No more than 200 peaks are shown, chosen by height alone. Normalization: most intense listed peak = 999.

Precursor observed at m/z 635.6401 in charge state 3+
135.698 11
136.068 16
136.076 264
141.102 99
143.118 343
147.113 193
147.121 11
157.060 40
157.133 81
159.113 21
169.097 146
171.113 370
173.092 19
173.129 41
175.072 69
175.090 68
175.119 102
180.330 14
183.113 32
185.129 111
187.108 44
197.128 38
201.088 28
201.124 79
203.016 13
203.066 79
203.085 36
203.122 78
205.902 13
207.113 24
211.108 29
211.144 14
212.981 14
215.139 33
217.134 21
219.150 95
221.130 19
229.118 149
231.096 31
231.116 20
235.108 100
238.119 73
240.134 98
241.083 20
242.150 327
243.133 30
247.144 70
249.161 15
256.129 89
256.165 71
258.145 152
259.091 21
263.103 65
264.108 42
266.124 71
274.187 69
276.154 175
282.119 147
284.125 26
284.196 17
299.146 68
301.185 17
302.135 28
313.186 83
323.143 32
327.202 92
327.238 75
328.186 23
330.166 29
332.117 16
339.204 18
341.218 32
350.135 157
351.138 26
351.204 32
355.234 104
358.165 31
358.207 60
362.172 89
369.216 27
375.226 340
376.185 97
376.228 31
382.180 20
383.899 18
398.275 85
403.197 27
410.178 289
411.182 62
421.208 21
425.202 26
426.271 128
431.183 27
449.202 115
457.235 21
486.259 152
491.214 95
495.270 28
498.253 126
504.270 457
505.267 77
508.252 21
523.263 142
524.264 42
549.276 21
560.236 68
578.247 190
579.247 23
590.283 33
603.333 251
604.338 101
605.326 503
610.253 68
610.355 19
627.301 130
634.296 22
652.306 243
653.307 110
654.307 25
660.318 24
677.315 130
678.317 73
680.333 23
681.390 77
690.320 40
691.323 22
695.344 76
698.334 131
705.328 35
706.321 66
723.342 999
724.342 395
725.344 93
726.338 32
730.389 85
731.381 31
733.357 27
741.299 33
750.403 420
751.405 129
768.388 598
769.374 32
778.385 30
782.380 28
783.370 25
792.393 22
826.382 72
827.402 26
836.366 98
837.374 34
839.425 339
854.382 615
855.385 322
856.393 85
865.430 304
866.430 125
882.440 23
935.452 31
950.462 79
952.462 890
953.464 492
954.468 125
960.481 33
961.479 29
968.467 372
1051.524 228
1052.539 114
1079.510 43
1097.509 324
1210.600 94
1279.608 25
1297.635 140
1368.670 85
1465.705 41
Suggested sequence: SGHQIEAMVSDFVEVEK, probability 0.99
PTMs: none | Precursor error: -0.1 ppm | Bonds covered: 14 of 16 | Measured neutral mass: 1903.898 Da
Fragment annotation: y1 at 147.113 | VS-CO internal at 159.113 | VS-H2O internal at 169.097 | EA-CO internal at 173.092 | SD-CO internal at 175.072 | AM-CO internal at 175.090 | VS internal at 187.108 | EA internal at 201.088 | VE-CO internal at 201.124 | SD internal at 203.066 | AM internal at 203.085 | MV-CO internal at 203.122 | VE-H2O internal at 211.108 | IE-CO internal at 215.139 | FV-CO internal at 219.150 | VE internal at 229.118 | MV internal at 231.116 | DF-CO internal at 235.108 | QI internal at 242.150 | IE internal at 243.133 | FV internal at 247.144 | y2-H2O at 258.145 | DF internal at 263.103 | HQ internal at 266.124 | y2 at 276.154 | b3 at 282.119 | VSD-H2O internal at 284.125 | VSD internal at 302.135 | GHQ internal at 323.143 | VEV internal at 328.186 | SDF internal at 350.135 | SDF internal M+1 at 351.138 | EVE internal at 358.165 | b7 2+ at 362.172 | y3 at 375.226 | FVE internal at 376.185 | y3 M+1 at 376.228 | a4 at 382.180 | b4 at 410.178 | b4 M+1 at 411.182 | VSDF internal at 449.202 | VEVE internal at 457.235 | y4-H2O at 486.259 | DFVE internal at 491.214 | a5 at 495.270 | y4 at 504.270 | y4 M+1 at 505.267 | HQIE internal at 508.252 | b5 at 523.263 | b5 M+1 at 524.264 | y5 at 603.333 | y5 M+1 at 604.338 | y11 2+ at 627.301 | b6 at 652.306 | b6 M+1 at 653.307 | b6 M+2 at 654.307 | a7 at 695.344 | b7-H2O at 705.328 | b7-NH3 at 706.321 | b7 at 723.342 | b7 M+1 at 724.342 | b7 M+2 at 725.344 | b7 M+3 at 726.338 | y6 at 750.403 | y6 M+1 at 751.405 | a8 at 826.382 | b8-H2O at 836.366 | b8-H2O M+1 at 837.374 | b8 at 854.382 | b8 M+1 at 855.385 | b8 M+2 at 856.393 | y7 at 865.430 | y7 M+1 at 866.430 | b9-H2O at 935.452 | y8 at 952.462 | y8 M+1 at 953.464 | y8 M+2 at 954.468 | y9 at 1051.524 | y9 M+1 at 1052.539

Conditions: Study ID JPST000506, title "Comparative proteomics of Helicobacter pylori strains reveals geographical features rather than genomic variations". The study profiles the whole proteomes of 7 Helicobacter pylori strains by LC-MS/MS. It searches the data against a non-redundant tryptic peptide database built from 52 sequenced H. pylori genomes, so that strains without a sequenced genome can also be analysed. Strains are clustered by proteome profile and compared with genome-based clustering, and phosphorylation sites are identified. The sample: organism: Helicobacter pylori. The protease here was trypsin.